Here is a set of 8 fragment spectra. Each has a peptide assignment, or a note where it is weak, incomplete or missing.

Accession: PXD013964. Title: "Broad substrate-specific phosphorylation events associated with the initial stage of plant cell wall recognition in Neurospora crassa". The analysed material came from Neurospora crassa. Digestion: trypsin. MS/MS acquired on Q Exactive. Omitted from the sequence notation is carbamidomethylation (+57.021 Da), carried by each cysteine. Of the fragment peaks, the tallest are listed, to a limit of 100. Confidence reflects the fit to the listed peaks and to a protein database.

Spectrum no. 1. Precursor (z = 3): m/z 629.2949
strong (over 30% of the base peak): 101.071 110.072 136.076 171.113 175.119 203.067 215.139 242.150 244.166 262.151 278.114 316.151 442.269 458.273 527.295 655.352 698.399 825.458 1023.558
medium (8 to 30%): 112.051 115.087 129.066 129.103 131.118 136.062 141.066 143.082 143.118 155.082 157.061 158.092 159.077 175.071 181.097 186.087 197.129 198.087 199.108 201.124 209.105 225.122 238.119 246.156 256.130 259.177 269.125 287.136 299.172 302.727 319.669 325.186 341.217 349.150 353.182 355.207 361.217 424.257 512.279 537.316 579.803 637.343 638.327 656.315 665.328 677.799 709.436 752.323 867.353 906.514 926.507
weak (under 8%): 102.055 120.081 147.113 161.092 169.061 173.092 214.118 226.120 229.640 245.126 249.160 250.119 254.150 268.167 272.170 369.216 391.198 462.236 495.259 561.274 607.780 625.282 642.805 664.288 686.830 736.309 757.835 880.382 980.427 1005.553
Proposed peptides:
* SDIYNATPTGLQS(+79.97)PVSR: 0.99
Mods: phosphorylation on S13 | Matched intensity: 40% | Protein: Uncharacterized protein (NCU07695, V5IM21)
Annotation: {"101.071": "imm(Q)", "136.076": "imm(Y)", "158.092": "y(1)-NH3", "175.071": "a(2)", "175.119": "y(1)", "203.067": "b(2)", "229.640": "y(4)++", "238.119": "internal PTG-H2O", "245.126": "y(2)-NH3", "256.130": "internal PTG", "262.151": "y(2)", "269.125": "internal NAT-H2O", "287.136": "internal NAT", "299.172": "internal GLQ", "316.151": "b(3)", "349.150": "internal YNA", "361.217": "y(3)", "369.216": "internal PTGL", "391.198": "internal IYN", "458.273": "y(4)", "462.236": "internal IYNA", "512.279": "y(10)-H3PO4++", "527.295": "y(5)-H3PO4", "561.274": "y(10)++", "655.352": "y(6)-H3PO4", "664.288": "b(6)", "736.309": "y(6)-NH3", "825.458": "y(8)-H3PO4", "926.507": "y(9)-H3PO4", "1023.558": "y(10)-H3PO4"}

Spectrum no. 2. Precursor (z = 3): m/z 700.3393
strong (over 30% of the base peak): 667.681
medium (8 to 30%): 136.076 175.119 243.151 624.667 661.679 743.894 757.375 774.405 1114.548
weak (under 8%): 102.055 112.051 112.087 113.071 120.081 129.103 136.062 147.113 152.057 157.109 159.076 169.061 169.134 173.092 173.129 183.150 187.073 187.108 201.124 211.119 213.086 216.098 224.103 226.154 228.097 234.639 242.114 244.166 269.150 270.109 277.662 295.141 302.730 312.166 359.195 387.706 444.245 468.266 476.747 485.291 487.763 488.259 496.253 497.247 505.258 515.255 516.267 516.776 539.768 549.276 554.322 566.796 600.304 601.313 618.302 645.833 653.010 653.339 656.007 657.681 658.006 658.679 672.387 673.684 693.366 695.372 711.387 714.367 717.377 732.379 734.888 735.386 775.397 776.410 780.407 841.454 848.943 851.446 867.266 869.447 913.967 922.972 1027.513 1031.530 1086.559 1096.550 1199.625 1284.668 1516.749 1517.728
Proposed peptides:
* EGTARPVSATGSIGYS(+79.97)PGRR: 0.99
Mods: phosphorylation on S16 | Matched intensity: 65% | Protein: Zinc finger PHD-type domain-containing protein (NCU09388, Q7SCV6)
Annotation: {"102.055": "a(1)", "112.087": "imm(R-NH3)", "136.076": "imm(Y)", "157.109": "y(1)-H2O", "159.076": "a(2)", "169.061": "b(2)-H2O", "173.092": "internal TA", "173.129": "internal SI-CO", "175.119": "y(1)", "187.073": "b(2)", "187.108": "internal VS", "201.124": "internal SI", "234.639": "y(4)-NH3++", "243.151": "y(4)++", "270.109": "b(3)-H2O", "277.662": "y(5)-H3PO4++", "359.195": "y(6)-H3PO4++", "387.706": "y(7)-H3PO4++", "444.245": "y(8)-H3PO4++", "468.266": "y(4)-NH3", "476.747": "b(10)-H2O++", "485.291": "y(4)", "487.763": "y(9)-H3PO4++", "497.247": "b(5)-H2O", "505.258": "b(11)-H2O++", "515.255": "b(5)", "516.267": "y(10)-H3PO4++", "554.322": "y(5)-H3PO4", "566.796": "y(11)-H3PO4++", "645.833": "y(13)-H3PO4++", "667.681": "p-H3PO4+++", "693.366": "b(7)-H2O", "695.372": "y(14)-H3PO4++", "711.387": "b(7)", "717.377": "y(6)-H3PO4", "743.894": "y(15)-H3PO4++", "774.405": "y(7)-H3PO4", "780.407": "b(8)-H2O", "841.454": "a(9)", "851.446": "b(9)-H2O", "869.447": "b(9)", "913.967": "b(19)-H3PO4++", "1027.513": "b(11)", "1031.530": "y(10)-H3PO4", "1086.559": "a(12)", "1096.550": "b(12)-H2O", "1114.548": "b(12)", "1284.668": "b(14)", "1516.749": "b(16)-H3PO4"}

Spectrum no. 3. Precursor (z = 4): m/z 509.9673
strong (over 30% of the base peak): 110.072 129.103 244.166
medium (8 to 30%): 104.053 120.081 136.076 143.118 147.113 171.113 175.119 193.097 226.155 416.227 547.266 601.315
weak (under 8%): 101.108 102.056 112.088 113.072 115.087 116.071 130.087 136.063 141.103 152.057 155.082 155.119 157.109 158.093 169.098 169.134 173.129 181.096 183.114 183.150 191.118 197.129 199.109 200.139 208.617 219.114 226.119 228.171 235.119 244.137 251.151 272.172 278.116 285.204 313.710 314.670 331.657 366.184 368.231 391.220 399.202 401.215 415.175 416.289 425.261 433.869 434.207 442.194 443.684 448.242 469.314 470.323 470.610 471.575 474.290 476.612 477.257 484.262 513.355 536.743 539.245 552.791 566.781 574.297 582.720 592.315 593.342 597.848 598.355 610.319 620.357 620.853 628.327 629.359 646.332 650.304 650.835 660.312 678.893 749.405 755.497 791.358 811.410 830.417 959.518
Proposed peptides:
* KAS(+79.97)VSHSSMGGHGGGMGGMPK: 0.35
* KASVSHSS(+79.97)MGGHGGGMGGMPK: 0.25
* KASVSHS(+79.97)SMGGHGGGMGGMPK: 0.15
* KASVS(+79.97)HSSMGGHGGGMGGMPK: 0.15
The doubt is over which residue is modified.
Protein: Bromodomain protein-3 (bdp-3, V5IPQ4)
Annotation (first sequence): {"101.108": "a(1)", "104.053": "imm(M)", "110.072": "imm(H)", "129.103": "y(1)-H2O", "130.087": "y(1)-NH3", "147.113": "y(1)", "183.114": "b(2)-NH3", "200.139": "b(2)", "226.155": "y(2)-H2O", "244.166": "y(2)", "368.231": "b(4)-H3PO4", "592.315": "b(6)-H3PO4", "660.312": "b(15)-H3PO4++", "791.358": "y(9)"}

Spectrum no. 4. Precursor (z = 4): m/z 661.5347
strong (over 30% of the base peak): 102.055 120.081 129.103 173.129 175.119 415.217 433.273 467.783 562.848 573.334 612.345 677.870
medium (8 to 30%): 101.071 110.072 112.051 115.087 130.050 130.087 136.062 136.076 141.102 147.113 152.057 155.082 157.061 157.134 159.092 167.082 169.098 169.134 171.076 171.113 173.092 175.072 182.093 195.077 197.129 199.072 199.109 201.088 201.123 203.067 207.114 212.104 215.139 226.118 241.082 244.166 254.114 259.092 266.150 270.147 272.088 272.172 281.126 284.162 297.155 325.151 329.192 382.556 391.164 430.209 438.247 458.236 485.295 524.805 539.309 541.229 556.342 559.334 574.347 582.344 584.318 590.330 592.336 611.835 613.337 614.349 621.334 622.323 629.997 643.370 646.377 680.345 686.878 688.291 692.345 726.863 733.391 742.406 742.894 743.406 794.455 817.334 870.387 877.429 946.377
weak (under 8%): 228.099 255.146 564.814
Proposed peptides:
* KWDEEEEESS(+79.97)APNS(+79.97)PVLAPGRR: 0.75
* KWDEEEEES(+79.97)SAPNS(+79.97)PVLAPGRR: 0.20
The doubt is over which residue is modified.
Protein: Eukaryotic translation initiation factor 3 subunit J (hcr-1, Q7S931)
Annotation (first sequence): {"102.055": "imm(E)", "130.087": "y(3)+++", "159.092": "imm(W)", "175.119": "y(1)", "226.118": "internal APG", "415.217": "y(11)+++", "430.209": "b(3)", "433.273": "y(8)++", "467.783": "y(9)-H3PO4++", "485.295": "y(4)", "524.805": "y(10)-H3PO4++", "539.309": "y(5)-NH3", "556.342": "y(5)", "573.334": "y(11)-H3PO4++", "622.323": "y(11)++", "688.291": "b(5)", "692.345": "y(13)-H3PO4++", "817.334": "b(6)", "946.377": "b(7)"}

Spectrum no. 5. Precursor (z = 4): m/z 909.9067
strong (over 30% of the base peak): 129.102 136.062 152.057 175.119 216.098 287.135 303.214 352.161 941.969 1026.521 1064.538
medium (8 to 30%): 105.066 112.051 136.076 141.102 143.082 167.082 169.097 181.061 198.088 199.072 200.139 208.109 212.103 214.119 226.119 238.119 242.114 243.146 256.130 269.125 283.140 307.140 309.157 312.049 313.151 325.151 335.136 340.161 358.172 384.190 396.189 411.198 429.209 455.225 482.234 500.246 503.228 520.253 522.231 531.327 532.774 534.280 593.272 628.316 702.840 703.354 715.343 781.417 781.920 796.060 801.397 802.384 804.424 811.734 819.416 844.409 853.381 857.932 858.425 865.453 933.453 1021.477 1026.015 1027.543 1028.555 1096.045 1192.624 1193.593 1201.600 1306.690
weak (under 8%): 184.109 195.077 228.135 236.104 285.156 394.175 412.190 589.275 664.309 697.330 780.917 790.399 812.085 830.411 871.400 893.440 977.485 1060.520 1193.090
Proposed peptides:
* SQAAAASGASS(+79.97)PAPNAS(+79.97)PAPASSAYNKPYTGDVEKR: 0.85
* SQAAAASGAS(+79.97)SPAPNAS(+79.97)PAPASSAYNKPYTGDVEKR: 0.15
The doubt is over which residue is modified.
Mods: phosphorylation on S11 and phosphorylation on S17 | Matched intensity: 54% | Protein: Transcription elongation factor (NCU02563, Q7SHQ2)
Annotation (first sequence): {"136.076": "imm(Y)", "141.102": "internal PA-CO", "143.082": "internal AA", "169.097": "internal PA", "175.119": "y(1)", "184.109": "internal PN-CO", "198.088": "b(2)-H2O", "199.072": "b(2)-NH3", "212.103": "internal PN", "214.119": "internal AAA", "216.098": "b(2)", "238.119": "internal PAS-H2O", "243.146": "internal NK", "256.130": "internal PAS", "269.125": "b(3)-H2O", "283.140": "internal APN", "285.156": "internal AAAA", "287.135": "b(3)", "303.214": "y(2)", "340.161": "b(4)-H2O", "358.172": "b(4)", "411.198": "b(5)-H2O", "429.209": "b(5)", "482.234": "b(6)-H2O", "500.246": "b(6)", "531.327": "y(4)", "532.774": "y(9)++", "628.316": "y(17)+++", "697.330": "b(9)-H2O", "715.343": "b(9)", "804.424": "y(7)", "857.932": "y(15)++", "893.440": "y(16)++", "933.453": "y(17)-NH3++", "941.969": "y(17)++", "977.485": "y(18)++", "1026.015": "y(19)++", "1026.521": "y(19)++ isotope", "1060.520": "y(20)-H3PO4++", "1064.538": "y(9)", "1096.045": "y(21)-H3PO4++", "1192.624": "y(10)", "1201.600": "y(23)-H3PO4++"}

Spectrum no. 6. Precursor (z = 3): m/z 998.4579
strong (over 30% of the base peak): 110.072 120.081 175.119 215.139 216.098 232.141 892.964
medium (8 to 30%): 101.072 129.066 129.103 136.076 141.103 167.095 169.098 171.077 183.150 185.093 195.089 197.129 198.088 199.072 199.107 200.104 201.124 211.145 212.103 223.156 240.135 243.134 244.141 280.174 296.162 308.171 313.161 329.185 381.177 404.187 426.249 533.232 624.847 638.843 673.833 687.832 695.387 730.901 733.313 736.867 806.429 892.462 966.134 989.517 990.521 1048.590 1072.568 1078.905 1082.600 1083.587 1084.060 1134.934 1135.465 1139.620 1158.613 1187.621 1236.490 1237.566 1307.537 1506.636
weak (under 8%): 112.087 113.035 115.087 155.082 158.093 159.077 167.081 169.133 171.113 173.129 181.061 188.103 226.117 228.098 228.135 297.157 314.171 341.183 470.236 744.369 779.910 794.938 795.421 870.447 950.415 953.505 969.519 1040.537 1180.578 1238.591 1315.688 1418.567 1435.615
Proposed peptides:
* RSS(+79.97)ISQQTVLGHIAQATGTEDAEEGDGR: 0.65
* RS(+79.97)SISQQTVLGHIAQATGTEDAEEGDGR: 0.15
* RSSIS(+79.97)QQTVLGHIAQATGTEDAEEGDGR: 0.15
The doubt is over which residue is modified.
Protein: Sulfate transporter (NCU02632, Q7SDH8)
Annotation (first sequence): {"101.072": "imm(Q)", "110.072": "imm(H)", "112.087": "imm(R-NH3)", "158.093": "y(1)-NH3", "175.119": "y(1)", "232.141": "y(2)", "244.141": "b(2)", "308.171": "internal LGH", "313.161": "b(3)-H3PO4", "329.185": "internal ISQ", "404.187": "y(4)", "426.249": "b(4)-H3PO4", "533.232": "y(5)", "638.843": "b(12)-H3PO4++", "687.832": "b(12)++", "695.387": "b(13)-H3PO4++", "730.901": "b(14)-H3PO4++", "733.313": "y(7)", "744.369": "b(13)++", "794.938": "b(15)-H3PO4++", "870.447": "b(8)-H3PO4", "950.415": "b(8)-H2O", "969.519": "b(9)-H3PO4", "1082.600": "b(10)-H3PO4", "1135.465": "y(11)", "1139.620": "b(11)-H3PO4", "1180.578": "b(10)", "1236.490": "y(12)", "1307.537": "y(13)", "1418.567": "y(14)-NH3", "1506.636": "y(15)"}

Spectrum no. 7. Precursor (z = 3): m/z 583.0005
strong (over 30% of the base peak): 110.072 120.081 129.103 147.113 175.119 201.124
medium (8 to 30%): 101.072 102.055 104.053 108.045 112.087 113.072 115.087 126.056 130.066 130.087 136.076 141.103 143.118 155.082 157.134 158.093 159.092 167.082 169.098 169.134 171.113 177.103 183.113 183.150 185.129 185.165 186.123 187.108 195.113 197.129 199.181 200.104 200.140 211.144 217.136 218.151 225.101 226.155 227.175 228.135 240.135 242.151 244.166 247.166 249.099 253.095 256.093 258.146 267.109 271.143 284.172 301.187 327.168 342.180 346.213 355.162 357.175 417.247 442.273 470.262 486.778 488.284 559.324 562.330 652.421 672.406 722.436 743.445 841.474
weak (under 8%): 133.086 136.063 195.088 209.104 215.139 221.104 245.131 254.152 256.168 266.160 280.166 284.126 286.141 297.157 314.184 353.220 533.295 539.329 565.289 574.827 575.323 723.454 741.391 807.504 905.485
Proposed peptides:
* IKT(+79.97)GLGIAAVALAAAGAAK: 0.99
Mods: phosphorylation on T3 | Matched intensity: 24% | Protein: DUF3824 domain-containing protein (NCU08957, Q7S799)
Annotation: {"129.103": "y(1)-H2O", "130.087": "y(1)-NH3", "147.113": "y(1)", "200.140": "y(2)-H2O", "201.124": "y(2)-NH3", "218.151": "y(2)", "280.166": "y(7)++", "297.157": "b(5)++", "346.213": "y(4)", "417.247": "y(5)", "442.273": "y(16)+++", "488.284": "y(6)", "559.324": "y(7)", "672.406": "y(8)", "743.445": "y(9)", "807.504": "b(9)-H3PO4", "905.485": "b(9)"}

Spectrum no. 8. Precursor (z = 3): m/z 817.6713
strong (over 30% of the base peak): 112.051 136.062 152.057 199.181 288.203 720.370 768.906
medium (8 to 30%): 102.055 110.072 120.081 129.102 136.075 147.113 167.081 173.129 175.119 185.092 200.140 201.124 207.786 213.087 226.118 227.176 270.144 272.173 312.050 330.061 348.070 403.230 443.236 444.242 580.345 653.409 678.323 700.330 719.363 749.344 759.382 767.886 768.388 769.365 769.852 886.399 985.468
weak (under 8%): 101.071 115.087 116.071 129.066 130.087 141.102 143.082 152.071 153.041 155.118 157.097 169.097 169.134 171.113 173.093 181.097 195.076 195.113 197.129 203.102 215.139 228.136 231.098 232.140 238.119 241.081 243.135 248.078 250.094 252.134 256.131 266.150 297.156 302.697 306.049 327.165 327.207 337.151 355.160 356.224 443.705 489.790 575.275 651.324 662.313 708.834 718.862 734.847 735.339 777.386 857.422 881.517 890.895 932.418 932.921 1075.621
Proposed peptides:
* LIETS(+79.97)SSSS(+79.97)PTSEVHSSGDDLR: 0.25
* LIET(+79.97)SSSSS(+79.97)PTSEVHSSGDDLR: 0.15
* LIETSS(+79.97)SSS(+79.97)PTSEVHSSGDDLR: 0.15
* LIETSSSS(+79.97)S(+79.97)PTSEVHSSGDDLR: 0.10
The doubt is over which residue is modified.
Annotation (first sequence): {"102.055": "imm(E)", "110.072": "imm(H)", "175.119": "y(1)", "199.181": "a(2)", "227.176": "b(2)", "288.203": "y(2)", "356.224": "b(3)", "403.230": "y(3)", "443.705": "y(8)++", "575.275": "y(5)", "662.313": "y(6)", "700.330": "y(13)++", "734.847": "y(14)-H3PO4++", "749.344": "y(7)", "886.399": "y(8)", "985.468": "y(9)"}